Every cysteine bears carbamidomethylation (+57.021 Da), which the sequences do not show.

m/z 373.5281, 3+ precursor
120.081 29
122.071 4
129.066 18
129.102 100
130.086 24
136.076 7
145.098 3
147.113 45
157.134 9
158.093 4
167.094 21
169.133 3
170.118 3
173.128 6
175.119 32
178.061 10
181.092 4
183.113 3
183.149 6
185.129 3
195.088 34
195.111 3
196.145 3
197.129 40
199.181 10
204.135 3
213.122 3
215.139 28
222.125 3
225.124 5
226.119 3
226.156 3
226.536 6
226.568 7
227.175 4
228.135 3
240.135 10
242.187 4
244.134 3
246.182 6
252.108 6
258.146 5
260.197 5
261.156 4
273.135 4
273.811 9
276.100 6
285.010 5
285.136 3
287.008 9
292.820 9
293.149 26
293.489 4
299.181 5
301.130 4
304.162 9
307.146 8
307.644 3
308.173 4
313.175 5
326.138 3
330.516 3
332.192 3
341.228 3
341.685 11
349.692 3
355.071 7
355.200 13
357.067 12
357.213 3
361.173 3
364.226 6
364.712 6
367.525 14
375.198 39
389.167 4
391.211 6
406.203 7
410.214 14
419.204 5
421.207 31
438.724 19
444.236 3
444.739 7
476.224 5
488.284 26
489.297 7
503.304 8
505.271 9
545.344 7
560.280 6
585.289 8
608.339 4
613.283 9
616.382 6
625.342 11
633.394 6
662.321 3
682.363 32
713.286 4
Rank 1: EIGHGHLAER
Estimated confidence: 0.99
Mods: none
Elemental formula: C47H75N17O15
Theoretical neutral mass: 1117.5629 Da
Mass error: -0.3 ppm
Protein's organism: Fervidobacterium pennivorans
Measured neutral mass: 1117.562 Da
Residues the ladder does not order: none
Assigned peaks:
- y1-NH3, 158.093
- y1, 175.119
- a2, 215.139
- b2-H2O, 225.124
- int GHG, 252.108
- y7^3+, 273.811
- y8^3+, 292.820
- y2, 304.162
- b6-H2O^2+, 307.146
- int IGH, 308.173
- y5^2+, 313.175
- y9^3+, 330.516
- y6^2+, 341.685
- precursor-H2O^3+, 367.525
- y3, 375.198
- int GHGH, 389.167
- y7^2+, 410.214
- b4-H2O, 419.204
- y8^2+, 438.724
- b5-H2O, 476.224
- y4, 488.284
- b6-H2O, 613.283
- y5, 625.342
- y6, 682.363

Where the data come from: The origin of the sample is Fervidobacterium pennivorans DSM 9078. Peptides were generated by digestion with trypsin. Recorded on Orbitrap Exploris 480.